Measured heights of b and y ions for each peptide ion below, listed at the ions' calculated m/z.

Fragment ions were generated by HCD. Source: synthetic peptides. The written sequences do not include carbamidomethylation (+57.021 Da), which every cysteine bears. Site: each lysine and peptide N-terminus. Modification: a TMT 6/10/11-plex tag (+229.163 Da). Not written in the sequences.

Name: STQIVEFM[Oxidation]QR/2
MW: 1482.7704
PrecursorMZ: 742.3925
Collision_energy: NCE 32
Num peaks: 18
175.119 43 y1
303.178 15 y2
317.202 32 b1
418.250 21 b2
450.213 2 y3
546.308 50 b3
597.281 19 y4
659.393 65 b4
726.324 7 y5
758.461 61 b5
825.392 14 y6
887.504 100 b6
938.476 11 y7
1034.572 39 b7
1066.535 6 y8
1167.583 8 y9
1181.607 8 b8
1309.666 8 b9

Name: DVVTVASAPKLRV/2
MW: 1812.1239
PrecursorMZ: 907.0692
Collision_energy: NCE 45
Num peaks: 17
274.187 2 y2
345.197 100 b1
387.271 3 y3
444.266 43 b2
543.334 22 b3
644.382 16 b4
743.450 6 b5
814.487 6 b6
841.582 8 y5
901.519 2 b7
912.619 4 y6
999.651 5 y7
1070.688 11 y8
1169.757 5 y9
1270.804 12 y10
1369.873 9 y11
1468.941 5 y12

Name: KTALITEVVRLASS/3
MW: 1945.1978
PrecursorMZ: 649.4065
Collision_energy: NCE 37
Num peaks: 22
106.050 3 y1
193.082 7 y2
294.218 12 b1++
344.742 18 b2++
380.260 87 b3++
436.802 100 b4++
493.344 48 b5++
543.868 19 b6++
587.428 6 b1
608.389 59 b7++
632.373 9 y6
657.924 33 b8++
707.458 9 b9++
731.441 21 y7
759.513 8 b3
860.484 19 y8
872.597 8 b4
961.531 51 y9
1074.615 26 y10
1187.699 15 y11
1258.737 7 y12
1359.784 7 y13

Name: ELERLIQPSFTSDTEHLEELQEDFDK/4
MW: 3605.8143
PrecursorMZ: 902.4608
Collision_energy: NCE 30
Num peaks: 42
359.213 2 b1
376.276 32 y1
379.224 2 b4++
491.303 15 y2
492.308 5 b6++
556.337 6 b7++
638.371 26 y3
648.380 2 b9++
705.030 47 b16+++
721.914 3 b10++
742.725 27 b17+++
747.880 3 y10++
753.398 34 y4
772.438 5 b11++
785.739 60 b18+++
815.954 3 b12++
816.409 8 y11++
828.753 100 b19+++
866.448 55 b20+++
873.467 26 b13++
882.441 47 y5
909.134 40 b21+++
923.991 6 b14++
931.454 6 y13++
952.148 23 b22+++
988.512 66 b15++
990.491 24 b23+++
1010.499 42 y6
1039.514 6 b24+++
1057.042 16 b16++
1077.856 10 b25+++
1083.544 2 y25+++
1111.667 3 b7
1113.584 5 b17++
1123.583 24 y7
1178.105 3 b18++
1242.626 5 b19++
1248.584 3 y19++
1252.626 16 y8
1299.168 3 b20++
1381.668 19 y9
1494.753 6 y10